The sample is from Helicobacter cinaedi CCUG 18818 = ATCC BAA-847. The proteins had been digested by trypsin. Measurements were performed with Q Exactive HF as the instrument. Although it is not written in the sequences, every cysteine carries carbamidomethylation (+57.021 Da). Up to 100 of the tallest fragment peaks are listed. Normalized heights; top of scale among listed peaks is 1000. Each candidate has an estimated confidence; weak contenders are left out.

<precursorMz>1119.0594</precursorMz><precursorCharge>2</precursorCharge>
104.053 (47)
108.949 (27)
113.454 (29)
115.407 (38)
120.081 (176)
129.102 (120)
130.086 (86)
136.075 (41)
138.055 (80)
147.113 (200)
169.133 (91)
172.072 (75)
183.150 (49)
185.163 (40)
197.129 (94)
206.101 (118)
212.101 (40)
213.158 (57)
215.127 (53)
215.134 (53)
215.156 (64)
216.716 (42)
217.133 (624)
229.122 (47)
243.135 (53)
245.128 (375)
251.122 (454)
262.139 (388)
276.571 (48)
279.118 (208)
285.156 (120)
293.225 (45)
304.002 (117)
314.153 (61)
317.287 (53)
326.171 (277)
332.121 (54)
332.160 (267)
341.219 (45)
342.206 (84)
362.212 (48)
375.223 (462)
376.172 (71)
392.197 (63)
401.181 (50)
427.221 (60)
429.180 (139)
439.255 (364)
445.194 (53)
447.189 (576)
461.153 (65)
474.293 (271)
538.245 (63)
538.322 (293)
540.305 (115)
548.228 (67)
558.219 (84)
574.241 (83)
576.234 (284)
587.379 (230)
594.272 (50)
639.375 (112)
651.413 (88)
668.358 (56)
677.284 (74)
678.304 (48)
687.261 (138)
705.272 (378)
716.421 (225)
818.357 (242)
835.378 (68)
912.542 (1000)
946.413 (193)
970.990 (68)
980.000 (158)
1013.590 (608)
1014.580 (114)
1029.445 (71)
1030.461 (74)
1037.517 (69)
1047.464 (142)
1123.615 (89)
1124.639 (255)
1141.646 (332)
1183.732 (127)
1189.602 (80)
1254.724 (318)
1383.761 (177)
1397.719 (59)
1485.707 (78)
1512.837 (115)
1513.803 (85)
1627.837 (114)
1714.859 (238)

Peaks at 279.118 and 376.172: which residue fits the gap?
The peaks are 97.054 apart, matching proline (P) with residue mass 97.053.

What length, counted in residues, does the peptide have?
Its length is 19 residues.

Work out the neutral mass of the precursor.
The neutral mass is 2236.104 Da, from (m/z − 1.00728) × 2.

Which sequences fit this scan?
- MFPFSDEELQTPVELVIDK (almost certain)

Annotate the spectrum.
104.053: imm M | 120.081: imm F | 129.102: y_1-H2O | 130.086: y_1-NH3 | 147.113: y_1 | 169.133: int. PV-CO | 197.129: int. PV | 213.158: int. LV | 217.133: int. FP-CO | 243.135: int. EL | 245.128: int. FP | 251.122: a_2 | 262.139: y_2 | 279.118: b_2 | 326.171: int. PVE | 332.160: int. PFS | 342.206: int. VEL | 375.223: y_3 | 376.172: b_3 | 392.197: int. FPF | 427.221: int. TPVE | 439.255: int. PVEL | 447.189: int. PFSD | 461.153: int. SDEE | 474.293: y_4 | 538.322: int. PVELV | 576.234: int. PFSDE | 587.379: y_5 | 705.272: int. PFSDEE | 716.421: y_6 | 912.542: y_8 | 970.990: y_17-H2O++ | 980.000: y_17++ | 1013.590: y_9 | 1123.615: y_10-H2O | 1124.639: y_10-NH3 | 1141.646: y_10 | 1254.724: y_11 | 1383.761: y_12 | 1512.837: y_13 | 1627.837: y_14 | 1714.859: y_15

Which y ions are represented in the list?
y1, y2, y3, y4, y5, y6, y8, y9, y10, y11, y12, y13, y14, y15 and y17.

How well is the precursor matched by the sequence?
The mass error is +3.1 ppm, as the calculated m/z is 1119.0559.

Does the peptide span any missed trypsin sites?
The peptide contains none.